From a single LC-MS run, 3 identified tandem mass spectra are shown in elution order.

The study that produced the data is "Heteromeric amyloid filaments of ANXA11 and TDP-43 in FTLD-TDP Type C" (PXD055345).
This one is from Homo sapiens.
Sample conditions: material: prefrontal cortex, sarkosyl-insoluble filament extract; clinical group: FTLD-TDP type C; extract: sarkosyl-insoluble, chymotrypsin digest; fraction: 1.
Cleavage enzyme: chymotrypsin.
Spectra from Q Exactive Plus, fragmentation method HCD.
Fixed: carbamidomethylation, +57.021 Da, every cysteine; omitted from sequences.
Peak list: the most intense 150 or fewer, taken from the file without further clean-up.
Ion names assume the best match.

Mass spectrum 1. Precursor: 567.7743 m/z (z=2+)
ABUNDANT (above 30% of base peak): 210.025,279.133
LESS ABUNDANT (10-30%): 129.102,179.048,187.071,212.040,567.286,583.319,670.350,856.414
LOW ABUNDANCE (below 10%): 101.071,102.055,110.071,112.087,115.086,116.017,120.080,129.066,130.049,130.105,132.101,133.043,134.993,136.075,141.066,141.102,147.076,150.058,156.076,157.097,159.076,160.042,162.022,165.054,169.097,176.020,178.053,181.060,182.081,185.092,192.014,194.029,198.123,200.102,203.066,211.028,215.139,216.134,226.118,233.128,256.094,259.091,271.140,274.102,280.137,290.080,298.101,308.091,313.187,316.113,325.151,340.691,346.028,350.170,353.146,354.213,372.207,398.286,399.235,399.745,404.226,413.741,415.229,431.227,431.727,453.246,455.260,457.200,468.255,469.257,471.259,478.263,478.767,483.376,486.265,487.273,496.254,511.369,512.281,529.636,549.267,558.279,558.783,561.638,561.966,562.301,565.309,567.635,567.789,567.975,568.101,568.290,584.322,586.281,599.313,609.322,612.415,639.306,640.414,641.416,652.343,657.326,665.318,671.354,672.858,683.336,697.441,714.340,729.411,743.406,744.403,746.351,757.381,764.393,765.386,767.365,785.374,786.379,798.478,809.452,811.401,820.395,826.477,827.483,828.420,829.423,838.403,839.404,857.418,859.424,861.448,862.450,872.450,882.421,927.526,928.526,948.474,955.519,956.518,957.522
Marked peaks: y1 182.08 | y2 279.13 | y3 350.17 | y6 549.27 | y8 764.39 | y9 861.45 | y9++ 431.23 | y10 948.47 | b2 187.07 | b3 274.10 | b6 586.28 | b7 657.33 | b8 714.34 | b9 785.37 | b10 856.41 | b3-H2O 256.09 | b4-H2O 353.15 | b7-H2O 639.31 | b9-H2O 767.37 | b10-H2O 838.40 | a2 159.08 | a9 757.38 | a10 828.42 | internal AGA 200.10 | internal AGAA 271.14 | internal PSK 313.19 | internal PSKAGA 512.28 | immonium Y 136.08 | y2 iso1 280.14 | y9++ iso1 431.73 | b9 iso1 786.38 | a10 iso1 829.42 | b10-H2O iso1 839.40 | b10 iso1 857.42 | y9 iso1 862.45
Leading candidate: ADSPSKAGAAPY
Match probability: 0.99
Could also be: nothing close

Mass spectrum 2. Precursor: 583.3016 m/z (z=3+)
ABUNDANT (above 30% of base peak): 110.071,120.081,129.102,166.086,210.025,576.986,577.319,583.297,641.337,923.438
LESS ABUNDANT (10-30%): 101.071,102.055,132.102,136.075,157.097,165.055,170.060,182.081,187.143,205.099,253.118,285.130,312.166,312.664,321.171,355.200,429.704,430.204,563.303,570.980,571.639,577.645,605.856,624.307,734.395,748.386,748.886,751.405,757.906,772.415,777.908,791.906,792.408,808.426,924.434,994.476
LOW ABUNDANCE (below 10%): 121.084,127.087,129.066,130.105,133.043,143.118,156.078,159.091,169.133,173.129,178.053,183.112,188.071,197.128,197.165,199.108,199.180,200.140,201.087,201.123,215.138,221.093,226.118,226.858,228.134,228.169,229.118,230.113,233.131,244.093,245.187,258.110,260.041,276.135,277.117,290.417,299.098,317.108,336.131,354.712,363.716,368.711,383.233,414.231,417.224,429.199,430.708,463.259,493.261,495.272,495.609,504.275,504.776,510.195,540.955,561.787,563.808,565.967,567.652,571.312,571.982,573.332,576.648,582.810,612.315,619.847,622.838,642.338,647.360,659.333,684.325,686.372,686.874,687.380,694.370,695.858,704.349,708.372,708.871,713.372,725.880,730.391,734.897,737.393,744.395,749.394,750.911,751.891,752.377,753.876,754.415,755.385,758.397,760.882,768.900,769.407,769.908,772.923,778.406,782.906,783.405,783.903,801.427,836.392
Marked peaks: y1 166.09 | y2 253.12 | y4 510.20 | y7 836.39 | y8 923.44 | y9 994.48 | y13++ 753.88 | b5 641.34 | b5++ 321.17 | b6 754.42 | b10++ 563.30 | b11++ 619.85 | b13++ 748.39 | b14++ 791.91 | y14-H2O++ 801.43 | b5-NH3 624.31 | b5-H2O++ 312.17 | b5-NH3++ 312.66 | b6-NH3 737.39 | b6-H2O++ 368.71 | b7-NH3 808.43 | b14-H2O++ 782.91 | b14-NH3++ 783.41 | a1 101.07 | precursor+++ 583.30 | immonium F 120.08 | immonium C(cam) 133.04 | immonium F iso1 121.08 | b10++ iso1 563.81 | b5 iso1 642.34 | b13++ iso1 748.89 | b13++ iso2 749.39 | b14-NH3++ iso1 783.90 | b14++ iso1 792.41 | y8 iso1 924.43
Leading candidate: QLRQDIASGRLPCSF
Match probability: 0.99
Could also be: nothing close

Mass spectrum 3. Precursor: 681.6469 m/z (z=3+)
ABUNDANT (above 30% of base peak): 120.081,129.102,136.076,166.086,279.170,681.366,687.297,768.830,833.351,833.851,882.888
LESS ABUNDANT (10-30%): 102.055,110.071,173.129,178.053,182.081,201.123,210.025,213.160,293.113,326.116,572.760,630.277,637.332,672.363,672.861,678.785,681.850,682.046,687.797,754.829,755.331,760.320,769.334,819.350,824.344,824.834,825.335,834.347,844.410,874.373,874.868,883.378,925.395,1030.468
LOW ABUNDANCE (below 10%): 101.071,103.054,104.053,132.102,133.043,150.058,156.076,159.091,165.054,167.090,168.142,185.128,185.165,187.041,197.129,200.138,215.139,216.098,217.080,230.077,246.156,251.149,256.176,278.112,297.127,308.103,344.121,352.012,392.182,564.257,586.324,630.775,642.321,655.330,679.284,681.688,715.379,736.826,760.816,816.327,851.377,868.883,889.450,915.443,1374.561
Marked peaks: y1 166.09 | y2 279.17 | b2 256.18 | b5 586.32 | b6 715.38 | b7 844.41 | b8 915.44 | b9 1030.47 | b10++ 572.76 | b11++ 630.28 | b12++ 687.30 | b13++ 768.83 | b14++ 833.35 | b15++ 882.89 | b2-NH3++ 120.08 | b10-NH3++ 564.26 | b12-NH3++ 678.79 | b13-NH3++ 760.32 | b14-H2O++ 824.34 | b14-NH3++ 824.83 | b15-NH3++ 874.37 | internal VL-CO 185.17 | internal VL 213.16 | internal DN 230.08 | internal NY 278.11 | internal YE 293.11 | internal NDN 344.12 | internal YEV 392.18 | immonium E 102.06 | immonium Y 136.08 | y1 iso1 167.09 | b11++ iso1 630.78 | b12-NH3++ iso1 679.28 | b12++ iso1 687.80 | b13-NH3++ iso1 760.82 | b13++ iso1 769.33 | b14-NH3++ iso1 825.34 | b14++ iso1 833.85 | b14++ iso2 834.35 | b15-NH3++ iso1 874.87
Leading candidate: VRSKDEEADNDNYEVLF
Match probability: 0.99
Could also be: nothing close